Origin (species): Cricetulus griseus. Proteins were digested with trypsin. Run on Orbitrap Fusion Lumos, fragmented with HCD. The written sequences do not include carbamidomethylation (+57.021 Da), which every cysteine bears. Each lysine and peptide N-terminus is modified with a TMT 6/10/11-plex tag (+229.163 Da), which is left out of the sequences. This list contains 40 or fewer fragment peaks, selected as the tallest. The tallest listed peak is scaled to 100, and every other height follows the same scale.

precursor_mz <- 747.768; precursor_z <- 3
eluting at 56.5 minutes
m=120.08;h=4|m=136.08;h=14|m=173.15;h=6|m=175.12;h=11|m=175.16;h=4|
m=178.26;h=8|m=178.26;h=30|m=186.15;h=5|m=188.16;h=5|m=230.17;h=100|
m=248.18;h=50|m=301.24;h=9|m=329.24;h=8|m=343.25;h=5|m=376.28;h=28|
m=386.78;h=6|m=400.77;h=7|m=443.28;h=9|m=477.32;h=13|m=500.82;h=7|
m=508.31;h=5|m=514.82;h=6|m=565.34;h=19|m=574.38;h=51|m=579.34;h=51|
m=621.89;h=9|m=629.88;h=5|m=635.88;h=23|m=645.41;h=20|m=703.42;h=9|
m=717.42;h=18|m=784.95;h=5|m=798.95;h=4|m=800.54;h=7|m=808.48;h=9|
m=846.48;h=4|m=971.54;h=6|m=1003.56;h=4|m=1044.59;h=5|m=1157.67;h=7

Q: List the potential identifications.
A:
1. VNKPMELYYAPTK	99%

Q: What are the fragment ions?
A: y1 at 376.28, y2 at 477.32, y3 at 574.38, y4 at 645.41, y5 at 808.48, y6 at 971.54, b1 at 329.24, b2 at 443.28, b3 at 800.54, b3^2 at 400.77, b5^2 at 514.82, b6 at 1157.67, b6^2 at 579.34, b7^2 at 635.88, b8^2 at 717.42, b9^2 at 798.95, a1 at 301.24, imm Y at 136.08, whole tag at 230.17

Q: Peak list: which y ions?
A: y1, y2, y3, y4, y5 and y6.

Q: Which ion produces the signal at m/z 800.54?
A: The peak at m/z 800.54 is assigned to b3, which represents the first 3 residues (VNK), charge 1+.

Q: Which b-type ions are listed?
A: b1, b2, b3, b5, b6, b7, b8 and b9.

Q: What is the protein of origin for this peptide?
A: E3 ubiquitin-protein ligase RING2 (Rnf2, G3H9S1), residues 321 to 333.